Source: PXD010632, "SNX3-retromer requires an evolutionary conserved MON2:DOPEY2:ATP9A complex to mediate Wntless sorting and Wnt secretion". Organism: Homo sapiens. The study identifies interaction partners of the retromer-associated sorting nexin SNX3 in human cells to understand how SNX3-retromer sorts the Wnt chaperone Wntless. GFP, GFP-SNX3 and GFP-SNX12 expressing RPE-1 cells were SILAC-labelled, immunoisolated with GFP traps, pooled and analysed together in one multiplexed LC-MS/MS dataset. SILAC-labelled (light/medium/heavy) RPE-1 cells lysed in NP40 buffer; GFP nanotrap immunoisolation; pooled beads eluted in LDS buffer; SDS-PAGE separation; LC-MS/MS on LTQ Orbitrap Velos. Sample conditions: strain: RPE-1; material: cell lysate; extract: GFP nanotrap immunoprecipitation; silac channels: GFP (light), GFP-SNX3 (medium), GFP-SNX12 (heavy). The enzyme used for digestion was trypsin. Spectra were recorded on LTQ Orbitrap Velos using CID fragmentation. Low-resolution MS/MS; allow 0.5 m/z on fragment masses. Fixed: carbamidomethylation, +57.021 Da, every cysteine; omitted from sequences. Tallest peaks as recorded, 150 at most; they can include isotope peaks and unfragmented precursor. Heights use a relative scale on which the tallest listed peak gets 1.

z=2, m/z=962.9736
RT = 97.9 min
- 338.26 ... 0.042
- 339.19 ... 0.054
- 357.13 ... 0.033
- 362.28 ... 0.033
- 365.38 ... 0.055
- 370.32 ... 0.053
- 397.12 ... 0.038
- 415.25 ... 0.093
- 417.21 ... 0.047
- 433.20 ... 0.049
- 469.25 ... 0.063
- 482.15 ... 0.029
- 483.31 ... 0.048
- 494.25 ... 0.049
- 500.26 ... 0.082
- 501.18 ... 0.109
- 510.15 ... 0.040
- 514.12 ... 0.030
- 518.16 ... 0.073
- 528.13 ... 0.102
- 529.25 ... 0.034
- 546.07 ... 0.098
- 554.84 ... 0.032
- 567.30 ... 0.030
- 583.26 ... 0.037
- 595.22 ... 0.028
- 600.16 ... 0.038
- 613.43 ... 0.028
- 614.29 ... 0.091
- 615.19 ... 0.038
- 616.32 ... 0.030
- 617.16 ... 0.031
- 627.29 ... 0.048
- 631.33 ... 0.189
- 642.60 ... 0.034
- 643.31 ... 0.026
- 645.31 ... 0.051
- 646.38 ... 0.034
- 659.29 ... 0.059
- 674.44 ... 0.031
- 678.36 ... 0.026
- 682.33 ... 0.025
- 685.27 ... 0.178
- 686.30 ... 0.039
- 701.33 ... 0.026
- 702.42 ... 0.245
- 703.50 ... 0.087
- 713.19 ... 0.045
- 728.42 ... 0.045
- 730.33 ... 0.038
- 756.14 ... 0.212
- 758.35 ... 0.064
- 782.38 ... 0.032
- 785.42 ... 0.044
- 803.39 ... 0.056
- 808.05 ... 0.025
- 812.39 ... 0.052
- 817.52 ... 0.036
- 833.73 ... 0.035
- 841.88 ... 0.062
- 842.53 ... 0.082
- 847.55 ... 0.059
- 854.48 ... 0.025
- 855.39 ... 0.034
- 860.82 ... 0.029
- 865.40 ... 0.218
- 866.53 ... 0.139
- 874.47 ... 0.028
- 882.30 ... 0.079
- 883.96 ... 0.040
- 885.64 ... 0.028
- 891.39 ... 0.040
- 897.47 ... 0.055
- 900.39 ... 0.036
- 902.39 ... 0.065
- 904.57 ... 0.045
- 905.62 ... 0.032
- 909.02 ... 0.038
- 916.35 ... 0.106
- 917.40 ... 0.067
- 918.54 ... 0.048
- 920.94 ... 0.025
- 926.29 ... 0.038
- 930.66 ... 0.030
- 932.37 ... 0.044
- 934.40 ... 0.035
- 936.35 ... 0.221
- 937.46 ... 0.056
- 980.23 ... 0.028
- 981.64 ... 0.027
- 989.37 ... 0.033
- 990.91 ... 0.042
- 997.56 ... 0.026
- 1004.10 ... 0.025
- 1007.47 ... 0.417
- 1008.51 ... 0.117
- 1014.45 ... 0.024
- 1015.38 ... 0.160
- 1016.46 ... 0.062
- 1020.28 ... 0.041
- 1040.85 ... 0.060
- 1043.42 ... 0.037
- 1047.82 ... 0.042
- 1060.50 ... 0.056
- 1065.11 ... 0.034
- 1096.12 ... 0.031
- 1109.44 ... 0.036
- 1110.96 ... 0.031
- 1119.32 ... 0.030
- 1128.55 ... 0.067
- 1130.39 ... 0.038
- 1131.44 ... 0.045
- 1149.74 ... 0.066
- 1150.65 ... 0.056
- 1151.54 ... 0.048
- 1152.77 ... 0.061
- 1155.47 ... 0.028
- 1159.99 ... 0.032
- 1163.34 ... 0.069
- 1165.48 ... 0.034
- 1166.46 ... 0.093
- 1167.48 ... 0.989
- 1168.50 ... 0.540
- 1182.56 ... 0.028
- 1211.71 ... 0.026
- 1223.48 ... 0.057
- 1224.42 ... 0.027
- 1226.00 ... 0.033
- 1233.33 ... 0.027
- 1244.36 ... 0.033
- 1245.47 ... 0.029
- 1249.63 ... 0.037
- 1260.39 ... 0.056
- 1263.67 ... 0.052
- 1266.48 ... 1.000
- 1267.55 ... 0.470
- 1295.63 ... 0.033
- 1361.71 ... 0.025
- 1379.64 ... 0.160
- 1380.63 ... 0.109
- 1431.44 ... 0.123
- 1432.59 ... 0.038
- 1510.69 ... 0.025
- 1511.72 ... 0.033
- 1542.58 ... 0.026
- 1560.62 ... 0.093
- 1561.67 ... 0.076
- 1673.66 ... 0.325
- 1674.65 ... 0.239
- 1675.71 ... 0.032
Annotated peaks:
494.25: y4+
631.33: y5+ +H
702.42: y6+ +A
865.40: y7+ +Y
936.35: y8+ +A
1007.47: y9+ +A
1167.48: y10+ +C
1266.48: y11+ +V
1379.64: y12+ +I
1510.69: y13+ +M
756.14: y13++
415.25: b4+
546.07: b5+ +M
659.29: b6+ +I
758.35: b7+ +V
1060.50: b10+ +CAA
1223.48: b11+ +Y
1431.44: b13+ +AH
1560.62: b14+ +E
1673.66: b15+ +L
614.29: y5-NH3+
685.27: y6-NH3+
1361.71: y12-H2O+
397.12: b4-H2O+
528.13: b5-H2O+
900.39: b8-H2O+
1542.58: b14-H2O+
518.16: a5+
730.33: a7+
529.25: b5-H2O+ 13C
615.19: y5-NH3+ 13C
686.30: y6-NH3+ 13C
703.50: y6+ 13C
866.53: y7+ 13C
937.46: y8+ 13C
1008.51: y9+ 13C
1168.50: y10+ 13C
1224.42: b11+ 13C
1267.55: y11+ 13C
1380.63: y12+ 13C
1432.59: b13+ 13C
1561.67: b14+ 13C
1674.65: b15+ 13C
Match: IEGDMIVCAAYAHELPK[Label:13C(6)15N(2)] (near certain, 99%)
Mods: a heavy SILAC label on K17
Chemical formula: C78[13C]6H133N19[15N]2O26S2
Calculated mass: 1923.9314 Da
Share of listed intensity explained: 61%
Backbone bonds with an ion: 12 of 16
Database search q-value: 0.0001
Species: Homo sapiens
Observed mass: 1923.933 Da
Residues the ladder does not order: I1-D4, P16-K17